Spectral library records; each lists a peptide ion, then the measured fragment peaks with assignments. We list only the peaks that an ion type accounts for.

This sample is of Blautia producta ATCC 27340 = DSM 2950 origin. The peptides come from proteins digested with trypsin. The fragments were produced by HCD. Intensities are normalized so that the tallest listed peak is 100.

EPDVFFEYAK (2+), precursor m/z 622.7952
102.055 28 a1
120.080 56 Imm-F
129.101 28 y1-H2O
130.085 14 y1-NH3
136.075 21 Imm-Y
147.112 24 y1
187.106 76 int. DV-CO
201.122 27 y2-NH3
209.090 55 b2-H2O
213.085 20 int. PD
215.101 9 int. DV
218.148 21 y2
277.115 11 int. FE
295.142 13 int. FF
324.116 51 b3-H2O
381.211 34 y3
423.184 21 b4-H2O
424.185 23 int. FFE
440.178 11 int. FEY
492.241 9 y4-H2O
510.253 30 y4
570.253 9 b5-H2O
657.319 62 y5
804.387 100 y6
903.453 12 y7
1018.479 20 y8
Estimated confidence: confident, 99%

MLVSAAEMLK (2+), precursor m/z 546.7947
102.055 8 Imm-E
104.053 22 Imm-M
129.102 15 y1-H2O
130.086 9 y1-NH3
147.112 14 y1
187.106 4 int. VS
201.086 5 int. AE
217.136 100 a2
230.112 6 int. SAA
245.131 44 b2
260.196 11 y2
272.123 3 int. AAE
329.180 4 int. VSAA
332.126 3 int. AEM
344.199 4 b3
359.155 6 int. SAAE
391.236 10 y3
520.281 6 y4
591.317 10 y5
662.354 13 y6
702.347 2 b7
749.382 52 y7
830.447 4 y8-H2O
848.450 53 y8
961.534 9 y9
Estimated confidence: confident, 99%

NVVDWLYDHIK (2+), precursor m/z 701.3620
110.071 6 Imm-H
129.101 3 y1-H2O
130.085 3 y1-NH3
136.074 3 Imm-Y
147.112 6 y1
159.090 8 Imm-W
186.122 100 a2
187.106 3 int. VD-CO
214.117 46 b2
215.101 3 int. VD
251.149 5 int. HI
253.091 3 int. DH
260.194 3 y2
302.111 3 int. DW
313.185 10 b3
397.251 18 y3
401.178 3 int. VDW
415.191 3 int. DWL
416.153 6 int. YDH
428.210 3 b4
512.280 9 y4
529.234 5 int. LYDH
657.326 3 y5-H2O
675.340 20 y5
788.422 15 y6
974.505 19 y7
1071.513 5 y8-H2O
1089.528 36 y8
1188.595 42 y9
Estimated confidence: confident, 99%